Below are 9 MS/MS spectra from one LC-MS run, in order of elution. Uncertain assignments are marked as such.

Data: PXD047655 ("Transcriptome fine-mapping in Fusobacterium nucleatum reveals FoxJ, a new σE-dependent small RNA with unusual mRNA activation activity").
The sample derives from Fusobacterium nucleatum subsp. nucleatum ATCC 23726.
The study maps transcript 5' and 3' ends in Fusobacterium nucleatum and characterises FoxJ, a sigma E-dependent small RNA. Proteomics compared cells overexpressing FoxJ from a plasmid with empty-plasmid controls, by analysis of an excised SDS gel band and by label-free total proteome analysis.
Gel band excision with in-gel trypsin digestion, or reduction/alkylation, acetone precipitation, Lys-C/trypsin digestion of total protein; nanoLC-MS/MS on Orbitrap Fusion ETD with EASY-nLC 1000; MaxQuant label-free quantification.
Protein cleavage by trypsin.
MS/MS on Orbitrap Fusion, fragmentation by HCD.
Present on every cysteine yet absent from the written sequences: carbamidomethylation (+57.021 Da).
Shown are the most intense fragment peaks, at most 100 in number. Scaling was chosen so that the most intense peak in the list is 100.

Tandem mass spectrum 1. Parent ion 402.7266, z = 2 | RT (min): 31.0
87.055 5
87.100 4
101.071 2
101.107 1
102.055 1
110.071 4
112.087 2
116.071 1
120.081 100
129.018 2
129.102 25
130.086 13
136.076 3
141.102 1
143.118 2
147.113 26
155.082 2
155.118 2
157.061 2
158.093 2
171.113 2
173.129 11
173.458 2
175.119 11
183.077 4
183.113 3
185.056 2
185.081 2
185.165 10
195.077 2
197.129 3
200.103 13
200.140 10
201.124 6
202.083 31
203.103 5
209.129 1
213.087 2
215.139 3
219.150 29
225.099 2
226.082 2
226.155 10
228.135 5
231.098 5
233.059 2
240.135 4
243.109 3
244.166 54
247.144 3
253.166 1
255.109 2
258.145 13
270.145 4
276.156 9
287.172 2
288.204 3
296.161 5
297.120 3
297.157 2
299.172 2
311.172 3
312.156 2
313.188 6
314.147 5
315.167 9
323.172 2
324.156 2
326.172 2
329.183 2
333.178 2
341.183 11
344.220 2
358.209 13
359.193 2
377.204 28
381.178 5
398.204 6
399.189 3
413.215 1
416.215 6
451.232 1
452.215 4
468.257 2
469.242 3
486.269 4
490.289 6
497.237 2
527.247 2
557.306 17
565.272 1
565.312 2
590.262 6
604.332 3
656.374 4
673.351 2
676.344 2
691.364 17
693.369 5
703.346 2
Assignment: ISNITEK
Probability correct: 95%
Modified residues: none
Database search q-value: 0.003
Protein's organism: Fusobacterium nucleatum
Marked peaks:
  87.055 Imm-N
  101.107 Imm-K
  102.055 Imm-E
  129.102 y1-18
  130.086 y1-17
  147.113 y1
  173.129 a2
  183.113 b2-18
  201.124 b2
  258.145 y2-18
  276.156 y2
  287.172 a3
  297.157 b3-18
  311.172 int. NIT-18
  315.167 b3
  329.183 int. NIT
  359.193 y3-18
  377.204 y3
  416.215 int. SNIT
  490.289 y4
  604.332 y5
  673.351 y6-18
  691.364 y6

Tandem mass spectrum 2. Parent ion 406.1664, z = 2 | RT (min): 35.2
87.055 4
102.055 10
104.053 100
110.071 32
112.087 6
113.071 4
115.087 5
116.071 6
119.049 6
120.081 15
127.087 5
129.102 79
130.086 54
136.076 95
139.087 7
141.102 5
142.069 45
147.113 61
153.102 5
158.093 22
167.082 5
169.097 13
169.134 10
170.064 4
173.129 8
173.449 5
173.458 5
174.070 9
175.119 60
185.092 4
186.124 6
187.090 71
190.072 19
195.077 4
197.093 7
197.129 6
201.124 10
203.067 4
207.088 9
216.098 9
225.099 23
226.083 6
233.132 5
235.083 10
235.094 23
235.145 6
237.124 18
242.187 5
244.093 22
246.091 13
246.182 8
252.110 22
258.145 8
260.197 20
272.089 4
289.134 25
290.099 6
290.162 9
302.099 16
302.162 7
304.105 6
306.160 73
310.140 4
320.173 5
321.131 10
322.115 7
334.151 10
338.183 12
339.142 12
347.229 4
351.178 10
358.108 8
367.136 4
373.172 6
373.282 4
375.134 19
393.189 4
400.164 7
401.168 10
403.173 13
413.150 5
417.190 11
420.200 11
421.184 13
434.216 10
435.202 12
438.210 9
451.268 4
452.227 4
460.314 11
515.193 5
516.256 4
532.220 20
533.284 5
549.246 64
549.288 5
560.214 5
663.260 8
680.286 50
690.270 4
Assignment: unassigned

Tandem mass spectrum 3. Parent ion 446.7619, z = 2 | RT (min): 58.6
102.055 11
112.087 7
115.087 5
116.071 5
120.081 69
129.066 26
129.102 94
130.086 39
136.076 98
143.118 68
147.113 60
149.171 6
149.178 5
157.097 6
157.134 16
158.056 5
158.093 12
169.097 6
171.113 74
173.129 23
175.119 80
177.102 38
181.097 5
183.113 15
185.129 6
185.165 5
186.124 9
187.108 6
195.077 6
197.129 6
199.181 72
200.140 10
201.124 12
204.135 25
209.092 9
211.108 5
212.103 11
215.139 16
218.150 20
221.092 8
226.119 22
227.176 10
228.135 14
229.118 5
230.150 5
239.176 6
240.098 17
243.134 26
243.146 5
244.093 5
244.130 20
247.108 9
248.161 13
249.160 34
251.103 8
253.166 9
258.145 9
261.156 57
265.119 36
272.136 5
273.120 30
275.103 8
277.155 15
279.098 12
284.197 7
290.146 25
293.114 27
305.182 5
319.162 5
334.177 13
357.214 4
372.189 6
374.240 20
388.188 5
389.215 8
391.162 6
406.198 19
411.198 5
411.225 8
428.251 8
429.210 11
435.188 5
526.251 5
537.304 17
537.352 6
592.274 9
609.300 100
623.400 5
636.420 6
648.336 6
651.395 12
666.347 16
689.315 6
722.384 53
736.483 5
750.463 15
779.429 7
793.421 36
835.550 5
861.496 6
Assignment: IIEYLNK
Probability correct: 95%
Modified residues: none
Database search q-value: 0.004
Marked peaks:
  102.055 Imm-E
  129.102 y1-18
  130.086 y1-17
  136.076 Imm-Y
  147.113 y1
  199.181 a2
  227.176 b2
  243.146 y2-18
  244.130 y2-17
  261.156 y2
  357.214 y3-17
  374.240 y3
  388.188 int. IEY-18
  406.198 int. IEY
  537.304 y4
  648.336 y5-18
  666.347 y5
  779.429 y6

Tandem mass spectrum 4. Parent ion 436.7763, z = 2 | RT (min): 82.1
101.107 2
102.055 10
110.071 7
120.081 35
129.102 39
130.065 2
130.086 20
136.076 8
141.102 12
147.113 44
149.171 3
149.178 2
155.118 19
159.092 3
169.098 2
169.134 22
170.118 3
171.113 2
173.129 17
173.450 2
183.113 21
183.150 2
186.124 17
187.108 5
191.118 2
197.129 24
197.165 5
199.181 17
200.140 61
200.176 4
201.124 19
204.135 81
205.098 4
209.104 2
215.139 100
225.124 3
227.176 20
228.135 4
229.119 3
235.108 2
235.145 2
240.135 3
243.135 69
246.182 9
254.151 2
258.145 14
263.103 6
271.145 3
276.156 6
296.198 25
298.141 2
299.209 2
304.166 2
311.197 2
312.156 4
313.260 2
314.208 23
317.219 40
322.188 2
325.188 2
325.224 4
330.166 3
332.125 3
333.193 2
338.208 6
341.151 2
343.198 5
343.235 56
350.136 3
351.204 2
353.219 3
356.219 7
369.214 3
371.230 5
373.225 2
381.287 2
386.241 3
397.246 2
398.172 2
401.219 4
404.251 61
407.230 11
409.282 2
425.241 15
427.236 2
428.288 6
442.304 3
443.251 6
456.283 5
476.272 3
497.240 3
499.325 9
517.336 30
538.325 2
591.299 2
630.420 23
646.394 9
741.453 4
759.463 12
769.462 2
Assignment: IEILSLGK
Probability correct: 99%
Modified residues: none
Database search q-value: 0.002
Protein's organism: Fusobacterium nucleatum
Marked peaks:
  101.107 Imm-K
  102.055 Imm-E
  129.102 y1-18
  130.086 y1-17
  147.113 y1
  171.113 int. LG
  173.129 int. LS-28
  183.113 int. LS-18
  186.124 y2-18
  187.108 y2-17
  199.181 int. IL-28
  201.124 int. LS
  204.135 y2
  215.139 a2
  225.124 b2-18
  227.176 int. IL
  240.135 int. SLG-18
  243.135 b2
  258.145 int. SLG
  296.198 int. ILS-18
  299.209 y3-18
  314.208 int. ILS
  317.219 y3
  338.208 b3-18
  356.219 b3
  371.230 y7-18(2+)
  386.241 y4-18
  404.251 y4
  443.251 int. EILS
  499.325 y5-18
  517.336 y5
  538.325 b5-18
  630.420 y6
  741.453 y7-18
  759.463 y7

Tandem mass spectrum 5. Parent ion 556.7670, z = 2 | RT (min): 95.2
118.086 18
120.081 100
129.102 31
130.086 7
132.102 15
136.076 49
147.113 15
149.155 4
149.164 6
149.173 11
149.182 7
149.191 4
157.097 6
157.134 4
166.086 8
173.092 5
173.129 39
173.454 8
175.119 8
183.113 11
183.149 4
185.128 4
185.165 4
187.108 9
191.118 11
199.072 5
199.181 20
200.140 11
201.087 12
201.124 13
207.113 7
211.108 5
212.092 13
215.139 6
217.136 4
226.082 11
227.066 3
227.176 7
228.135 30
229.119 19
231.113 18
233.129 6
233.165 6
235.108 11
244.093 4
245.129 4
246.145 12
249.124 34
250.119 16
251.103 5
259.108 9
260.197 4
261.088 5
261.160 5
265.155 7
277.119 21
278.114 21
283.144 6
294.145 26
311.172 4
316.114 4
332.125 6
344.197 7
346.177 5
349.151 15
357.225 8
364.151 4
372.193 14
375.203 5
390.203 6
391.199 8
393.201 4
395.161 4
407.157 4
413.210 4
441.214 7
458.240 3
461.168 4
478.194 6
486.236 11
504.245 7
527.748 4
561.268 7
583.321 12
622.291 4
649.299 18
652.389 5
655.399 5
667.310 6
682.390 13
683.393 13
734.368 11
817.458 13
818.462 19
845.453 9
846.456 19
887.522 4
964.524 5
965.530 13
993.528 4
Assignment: EFINYAENL
Probability correct: 85%
Close rivals: another sequence or form - 15%
Modified residues: none
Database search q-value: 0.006
Protein's organism: Fusobacterium nucleatum
Marked peaks:
  120.081 Imm-F
  132.102 y1
  136.076 Imm-Y
  228.135 y2-18
  229.119 y2-17
  246.145 y2
  249.124 a2
  259.108 b2-18
  277.119 b2
  349.151 int. NYA
  364.151 int. YAE
  372.193 b3-18
  375.203 int. FIN
  390.203 b3
  391.199 int. INY
  478.194 int. NYAE
  486.236 b4-18
  504.245 b4
  649.299 b5-18
  667.310 b5

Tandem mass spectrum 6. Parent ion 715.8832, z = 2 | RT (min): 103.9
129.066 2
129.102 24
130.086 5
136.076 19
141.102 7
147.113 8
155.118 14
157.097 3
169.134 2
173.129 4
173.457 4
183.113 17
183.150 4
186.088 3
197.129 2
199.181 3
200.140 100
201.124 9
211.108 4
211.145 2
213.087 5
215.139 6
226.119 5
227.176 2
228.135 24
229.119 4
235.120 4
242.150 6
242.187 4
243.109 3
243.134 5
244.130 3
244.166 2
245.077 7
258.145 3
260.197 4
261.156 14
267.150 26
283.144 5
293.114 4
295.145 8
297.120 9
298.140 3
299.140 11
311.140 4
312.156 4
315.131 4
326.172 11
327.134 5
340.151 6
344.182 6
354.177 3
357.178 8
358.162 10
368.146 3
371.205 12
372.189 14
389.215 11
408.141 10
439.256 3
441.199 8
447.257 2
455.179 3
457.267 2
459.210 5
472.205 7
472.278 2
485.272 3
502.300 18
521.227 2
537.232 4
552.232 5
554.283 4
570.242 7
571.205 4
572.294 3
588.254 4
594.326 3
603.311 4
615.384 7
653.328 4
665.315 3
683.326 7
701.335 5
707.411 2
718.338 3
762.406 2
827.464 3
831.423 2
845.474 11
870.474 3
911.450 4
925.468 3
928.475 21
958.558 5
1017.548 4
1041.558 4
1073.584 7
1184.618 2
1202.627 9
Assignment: none found
Part of the spectrum fits: NIEDIETLLQNK [z=2] - y1 147.113, b2 228.135, y2 261.156, b3 357.178, y3 389.215, b4 472.205, y4 502.300, y5 615.384, y7 845.474, y8 958.558, y9 1073.584, y10 1202.627

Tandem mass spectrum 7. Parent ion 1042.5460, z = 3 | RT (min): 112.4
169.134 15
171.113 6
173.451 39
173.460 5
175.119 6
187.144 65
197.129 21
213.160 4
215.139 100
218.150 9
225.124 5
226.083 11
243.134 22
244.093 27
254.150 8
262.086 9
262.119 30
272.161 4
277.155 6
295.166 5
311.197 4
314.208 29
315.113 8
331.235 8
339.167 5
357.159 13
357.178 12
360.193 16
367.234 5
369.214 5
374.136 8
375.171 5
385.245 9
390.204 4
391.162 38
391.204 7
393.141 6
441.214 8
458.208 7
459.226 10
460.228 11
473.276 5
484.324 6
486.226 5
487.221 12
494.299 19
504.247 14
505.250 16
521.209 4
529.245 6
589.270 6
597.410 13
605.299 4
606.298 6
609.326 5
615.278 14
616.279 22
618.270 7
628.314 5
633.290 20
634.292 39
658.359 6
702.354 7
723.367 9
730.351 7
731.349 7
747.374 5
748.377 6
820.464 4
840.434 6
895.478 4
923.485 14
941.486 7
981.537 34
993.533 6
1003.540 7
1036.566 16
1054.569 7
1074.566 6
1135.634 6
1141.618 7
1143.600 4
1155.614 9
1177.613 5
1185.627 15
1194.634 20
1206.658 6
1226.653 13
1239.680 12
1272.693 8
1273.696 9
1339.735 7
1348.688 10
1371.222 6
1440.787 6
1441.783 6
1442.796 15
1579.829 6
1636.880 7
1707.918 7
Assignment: TLVATCPVYLNALSGHGVHVITVNDYLAK
Probability correct: 90%
Modified residues: only the fixed ones
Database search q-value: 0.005
Protein's organism: Fusobacterium nucleatum
Marked peaks:
  187.144 a2
  197.129 b2-18
  215.139 b2
  218.150 y2
  254.150 int. VAT-18
  272.161 int. VAT
  314.208 b3
  331.235 y3
  357.159 int. CPV
  360.193 int. PVY
  367.234 b4-18
  385.245 b4
  393.141 int. NDY
  458.208 int. TCPV
  473.276 int. PVYL
  494.299 y4
  609.326 y5
  628.314 b6-18
  658.359 int. PVYLNA
  723.367 y6
  840.434 b16-18(2+)
  923.485 y8
  1036.566 y9
  1135.634 y10
  1143.600 b22-18(2+)
  1272.693 y11
  1273.696 y11 iso1
  1371.222 y25(2+)

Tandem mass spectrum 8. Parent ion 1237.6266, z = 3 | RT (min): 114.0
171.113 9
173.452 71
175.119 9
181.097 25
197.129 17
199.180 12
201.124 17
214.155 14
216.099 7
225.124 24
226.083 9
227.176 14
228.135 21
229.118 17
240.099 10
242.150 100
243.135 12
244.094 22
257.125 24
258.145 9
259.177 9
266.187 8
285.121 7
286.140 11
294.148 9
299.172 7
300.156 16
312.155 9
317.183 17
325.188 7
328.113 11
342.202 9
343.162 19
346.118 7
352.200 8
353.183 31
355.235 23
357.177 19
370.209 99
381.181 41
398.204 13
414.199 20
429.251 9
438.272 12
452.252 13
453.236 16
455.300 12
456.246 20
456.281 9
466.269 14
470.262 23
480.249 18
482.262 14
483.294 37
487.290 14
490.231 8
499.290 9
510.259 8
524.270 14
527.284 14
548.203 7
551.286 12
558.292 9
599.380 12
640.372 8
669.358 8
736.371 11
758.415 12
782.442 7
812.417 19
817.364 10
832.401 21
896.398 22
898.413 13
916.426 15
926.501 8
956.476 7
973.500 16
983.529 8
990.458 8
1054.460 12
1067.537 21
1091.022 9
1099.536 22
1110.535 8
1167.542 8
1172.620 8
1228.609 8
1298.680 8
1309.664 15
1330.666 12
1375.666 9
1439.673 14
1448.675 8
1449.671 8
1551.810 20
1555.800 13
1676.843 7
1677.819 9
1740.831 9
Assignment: none found

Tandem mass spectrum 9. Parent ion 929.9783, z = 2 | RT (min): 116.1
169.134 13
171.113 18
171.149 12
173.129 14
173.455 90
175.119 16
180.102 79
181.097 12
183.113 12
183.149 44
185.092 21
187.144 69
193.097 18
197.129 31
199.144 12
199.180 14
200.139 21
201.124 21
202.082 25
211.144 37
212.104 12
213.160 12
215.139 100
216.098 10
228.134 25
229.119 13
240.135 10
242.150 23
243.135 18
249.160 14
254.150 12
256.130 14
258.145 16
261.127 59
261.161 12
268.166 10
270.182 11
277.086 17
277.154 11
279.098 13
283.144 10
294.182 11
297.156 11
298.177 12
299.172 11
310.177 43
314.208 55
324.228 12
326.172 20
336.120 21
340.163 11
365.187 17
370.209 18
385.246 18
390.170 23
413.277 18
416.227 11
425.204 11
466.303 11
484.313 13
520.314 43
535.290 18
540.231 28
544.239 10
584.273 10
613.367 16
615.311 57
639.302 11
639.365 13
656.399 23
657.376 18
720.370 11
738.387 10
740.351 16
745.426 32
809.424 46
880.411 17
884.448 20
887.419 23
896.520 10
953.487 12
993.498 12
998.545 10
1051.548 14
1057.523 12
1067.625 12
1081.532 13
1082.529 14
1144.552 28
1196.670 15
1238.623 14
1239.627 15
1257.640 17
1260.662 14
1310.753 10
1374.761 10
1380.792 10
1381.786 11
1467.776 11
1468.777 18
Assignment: no peptide assigned